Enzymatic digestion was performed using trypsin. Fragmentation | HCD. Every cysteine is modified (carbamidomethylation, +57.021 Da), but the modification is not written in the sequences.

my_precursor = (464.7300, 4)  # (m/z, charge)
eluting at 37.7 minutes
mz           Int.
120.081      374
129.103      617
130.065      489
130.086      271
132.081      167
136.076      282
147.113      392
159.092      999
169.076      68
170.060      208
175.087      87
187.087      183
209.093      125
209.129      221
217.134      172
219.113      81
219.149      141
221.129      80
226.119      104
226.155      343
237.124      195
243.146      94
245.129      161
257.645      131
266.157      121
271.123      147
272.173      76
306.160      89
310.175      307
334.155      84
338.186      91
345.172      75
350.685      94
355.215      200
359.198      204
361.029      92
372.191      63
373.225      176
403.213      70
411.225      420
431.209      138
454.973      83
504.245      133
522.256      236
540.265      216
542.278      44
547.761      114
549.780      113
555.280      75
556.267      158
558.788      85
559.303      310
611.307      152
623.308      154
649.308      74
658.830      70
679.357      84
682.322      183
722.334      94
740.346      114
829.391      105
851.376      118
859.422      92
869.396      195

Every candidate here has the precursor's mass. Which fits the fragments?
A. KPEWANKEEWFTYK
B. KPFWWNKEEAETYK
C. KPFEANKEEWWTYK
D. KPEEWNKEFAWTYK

Answer: B
Matches among the b and y ions: 4 for A, 17 for B, 5 for C and 4 for D.

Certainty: confident, 99%
Interpreted peaks: 159.09 Imm-W, 129.10 y1-H2O, 411.23 y3, 147.11 y1, 120.08 Imm-F, 226.16 b2, 559.30 b4, 310.18 y2, 136.08 Imm-Y, 130.09 y1-NH3, 522.26 y4-H2O, 209.13 b2-NH3, 540.27 y4, 355.22 b3-H2O, 869.40 y7, 373.23 b3, 217.13 PF-CO internal, 245.13 PF internal, 556.27 y9++, 623.31 b9++, 611.31 y5, 431.21 PFW internal, 851.38 y7-H2O, 740.35 y6, 547.76 y9-NH3++, 549.78 b8-H2O++, 722.33 y6-H2O, 243.15 NK internal, 859.42 b6, 306.16 y5++, 558.79 b8++, 334.16 FW internal, 649.31 y10++, 658.83 b10++, 372.19 NKE internal, 542.28 b4-NH3